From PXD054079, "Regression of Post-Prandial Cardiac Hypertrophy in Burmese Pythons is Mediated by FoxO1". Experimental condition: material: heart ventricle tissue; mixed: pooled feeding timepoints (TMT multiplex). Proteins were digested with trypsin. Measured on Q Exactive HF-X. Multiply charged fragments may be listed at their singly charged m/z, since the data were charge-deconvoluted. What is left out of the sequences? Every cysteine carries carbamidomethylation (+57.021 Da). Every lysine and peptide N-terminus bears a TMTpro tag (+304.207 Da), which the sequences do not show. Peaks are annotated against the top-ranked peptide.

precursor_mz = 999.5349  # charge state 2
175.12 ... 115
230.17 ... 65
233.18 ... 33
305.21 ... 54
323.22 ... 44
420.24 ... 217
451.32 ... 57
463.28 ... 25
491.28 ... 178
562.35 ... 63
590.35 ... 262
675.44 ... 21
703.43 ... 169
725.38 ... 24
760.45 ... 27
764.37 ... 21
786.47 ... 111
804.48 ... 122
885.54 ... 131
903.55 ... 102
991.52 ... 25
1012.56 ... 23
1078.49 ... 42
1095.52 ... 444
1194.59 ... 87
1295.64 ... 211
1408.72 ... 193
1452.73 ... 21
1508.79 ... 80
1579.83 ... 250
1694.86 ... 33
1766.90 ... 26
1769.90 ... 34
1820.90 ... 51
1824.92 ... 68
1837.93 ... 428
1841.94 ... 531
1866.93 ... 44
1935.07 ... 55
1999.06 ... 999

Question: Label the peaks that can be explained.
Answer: 175.12 = y1; 305.21 = tag ion; 420.24 = b1; 463.28 = a2; 491.28 = b2; 562.35 = a3; 590.35 = b3; 675.44 = a4; 703.43 = b4; 764.37 = y6; 786.47 = b5-H2O; 804.48 = b5; 885.54 = b6-H2O; 903.55 = b6; 1078.49 = y9-NH3; 1095.52 = y9; 1194.59 = y10; 1295.64 = y11; 1408.72 = y12

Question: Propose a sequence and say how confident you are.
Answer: DAVITVPAYFNQAER
Estimated probability: 0.99

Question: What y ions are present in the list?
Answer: y1, y6, y9, y10, y11 and y12.